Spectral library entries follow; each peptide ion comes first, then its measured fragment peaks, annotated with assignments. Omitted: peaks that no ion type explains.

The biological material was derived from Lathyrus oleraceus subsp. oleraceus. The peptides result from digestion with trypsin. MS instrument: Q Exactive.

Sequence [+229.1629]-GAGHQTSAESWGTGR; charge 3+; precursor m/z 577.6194
110.0714   51 H immonium,
159.0918   12 W immonium,
175.1190   14 y1,
230.1703   29 tag ion,
232.1413   6 y2,
340.6879   21 b5++,
345.1547   7 int WGT,
358.2289   31 b2,
373.1824   9 y4-NH3,
387.2552   18 a3,
390.2101   12 y4,
415.2504   100 b3,
524.3138   33 a4,
552.3085   28 b4,
663.3237   13 y6,
950.4272   16 y9
P(correct): 99%